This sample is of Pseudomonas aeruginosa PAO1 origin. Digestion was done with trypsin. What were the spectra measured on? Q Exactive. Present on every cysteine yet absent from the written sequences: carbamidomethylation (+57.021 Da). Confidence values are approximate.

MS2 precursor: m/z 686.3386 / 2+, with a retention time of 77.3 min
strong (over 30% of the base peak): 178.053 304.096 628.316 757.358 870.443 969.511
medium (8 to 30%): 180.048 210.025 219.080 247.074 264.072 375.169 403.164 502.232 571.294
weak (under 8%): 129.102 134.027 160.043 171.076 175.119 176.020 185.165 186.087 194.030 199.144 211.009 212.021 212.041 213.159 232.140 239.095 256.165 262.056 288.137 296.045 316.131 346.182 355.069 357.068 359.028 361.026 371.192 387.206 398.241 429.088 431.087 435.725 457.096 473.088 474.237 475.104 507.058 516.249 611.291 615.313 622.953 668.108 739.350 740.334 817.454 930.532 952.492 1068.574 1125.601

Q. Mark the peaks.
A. 175.119 (y1 +R) | 232.140 (y2 +G) | 346.182 (y3 +N) | 474.237 (y4 +Q) | 571.294 (y5 +P) | 628.316 (y6 +G) | 757.358 (y7 +E) | 870.443 (y8 +I) | 435.725 (y8++) | 969.511 (y9 +V) | 1068.574 (y10 +V) | 1125.601 (y11 +G) | 247.074 (b2 +DM) | 304.096 (b3 +G) | 403.164 (b4 +V) | 502.232 (b5 +V) | 615.313 (b6 +I) | 611.291 (y6-NH3) | 739.350 (y7-H2O) | 740.334 (y7-NH3) | 952.492 (y9-NH3) | 219.080 (a2) | 375.169 (a4) | 185.165 (VI-CO internal) | 199.144 (VV internal) | 213.159 (VI internal) | 256.165 (GVV internal) | 288.137 (MGV internal) | 387.206 (MGVV internal)

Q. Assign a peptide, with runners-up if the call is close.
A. DMGVVIEGPQNGR
Confidence in the match: firm

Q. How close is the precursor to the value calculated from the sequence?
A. We calculate m/z 686.3379, so the error is +1.0 ppm.